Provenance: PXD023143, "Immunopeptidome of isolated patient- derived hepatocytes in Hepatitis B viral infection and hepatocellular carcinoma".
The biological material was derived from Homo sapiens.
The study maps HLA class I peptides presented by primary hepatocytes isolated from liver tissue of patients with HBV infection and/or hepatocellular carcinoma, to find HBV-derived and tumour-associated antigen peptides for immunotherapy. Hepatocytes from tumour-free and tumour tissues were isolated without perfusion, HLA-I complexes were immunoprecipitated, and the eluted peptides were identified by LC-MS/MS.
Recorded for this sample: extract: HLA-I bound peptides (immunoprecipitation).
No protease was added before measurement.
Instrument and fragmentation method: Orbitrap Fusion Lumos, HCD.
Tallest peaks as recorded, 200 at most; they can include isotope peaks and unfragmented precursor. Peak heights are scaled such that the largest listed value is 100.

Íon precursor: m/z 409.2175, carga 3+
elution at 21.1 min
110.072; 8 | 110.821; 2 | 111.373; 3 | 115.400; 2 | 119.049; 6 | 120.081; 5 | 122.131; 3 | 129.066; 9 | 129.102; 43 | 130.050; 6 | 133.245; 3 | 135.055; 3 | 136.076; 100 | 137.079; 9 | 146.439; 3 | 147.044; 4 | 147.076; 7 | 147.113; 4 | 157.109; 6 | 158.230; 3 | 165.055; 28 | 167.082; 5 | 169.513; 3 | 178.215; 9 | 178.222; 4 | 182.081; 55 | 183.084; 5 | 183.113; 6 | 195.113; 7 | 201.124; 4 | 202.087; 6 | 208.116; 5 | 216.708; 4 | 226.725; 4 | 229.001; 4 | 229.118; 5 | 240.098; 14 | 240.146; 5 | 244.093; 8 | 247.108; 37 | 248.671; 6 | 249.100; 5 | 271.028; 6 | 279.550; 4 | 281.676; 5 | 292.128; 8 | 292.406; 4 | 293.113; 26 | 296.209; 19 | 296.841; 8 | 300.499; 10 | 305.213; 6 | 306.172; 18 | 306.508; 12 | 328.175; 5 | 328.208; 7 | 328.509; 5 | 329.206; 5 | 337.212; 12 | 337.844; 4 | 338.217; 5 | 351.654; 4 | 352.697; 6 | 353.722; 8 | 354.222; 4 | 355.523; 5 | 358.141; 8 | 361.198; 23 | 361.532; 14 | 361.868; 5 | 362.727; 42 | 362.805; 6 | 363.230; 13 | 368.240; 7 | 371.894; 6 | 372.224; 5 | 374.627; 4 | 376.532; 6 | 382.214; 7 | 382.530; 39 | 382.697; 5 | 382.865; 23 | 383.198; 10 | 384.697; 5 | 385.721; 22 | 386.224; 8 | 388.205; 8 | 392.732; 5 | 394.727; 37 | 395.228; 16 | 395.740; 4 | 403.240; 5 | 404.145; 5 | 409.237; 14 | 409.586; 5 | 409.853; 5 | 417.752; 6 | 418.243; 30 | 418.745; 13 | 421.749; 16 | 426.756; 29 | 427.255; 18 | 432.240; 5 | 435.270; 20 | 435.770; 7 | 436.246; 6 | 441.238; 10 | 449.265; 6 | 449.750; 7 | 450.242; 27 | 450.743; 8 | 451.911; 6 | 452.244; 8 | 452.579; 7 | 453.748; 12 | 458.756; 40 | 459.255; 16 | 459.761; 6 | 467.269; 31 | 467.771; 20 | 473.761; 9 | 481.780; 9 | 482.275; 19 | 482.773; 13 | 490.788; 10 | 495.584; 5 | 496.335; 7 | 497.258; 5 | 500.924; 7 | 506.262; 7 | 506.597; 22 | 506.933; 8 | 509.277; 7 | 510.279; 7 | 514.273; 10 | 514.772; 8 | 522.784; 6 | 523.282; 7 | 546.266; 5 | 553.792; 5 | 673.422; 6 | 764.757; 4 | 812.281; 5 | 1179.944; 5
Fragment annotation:
182.081	y1 +Y
432.240	b3 +RM(ox)K
673.422	b5 +KL
337.212	b5++
394.727	b6++ +D
458.756	b7++ +Q
522.784	b8++ +Q
292.128	y2-H2O
293.113	y2-NH3
240.146	b2-CH4SO
368.240	b3-CH4SO
496.335	b4-CH4SO
328.208	b5-H2O++
385.721	b6-H2O++
449.750	b7-H2O++
450.242	b7-NH3++
514.273	b8-NH3++
136.076	immonium Y
137.079	immonium Y M+1
183.084	y1 M+1
386.224	b6-H2O++ M+1
395.228	b6++ M+1
450.743	b7-NH3++ M+1
459.255	b7++ M+1
459.761	b7++ M+2
514.772	b8-NH3++ M+1
523.282	b8++ M+1
Plausible peptides: {"RM(ox)KKLDQQY": "99%"}
Modified residues: oxidation on M2
Molecular formula: C52H88N16O16S
Calculated monoisotopic mass: 1224.6285 Da
Explained intensity: 30%
Source protein: Sin3 histone deacetylase corepressor complex component SDS3 (SUDS3, Q9H7L9)
Residues: 98-106
Measured neutral mass: 1224.631 Da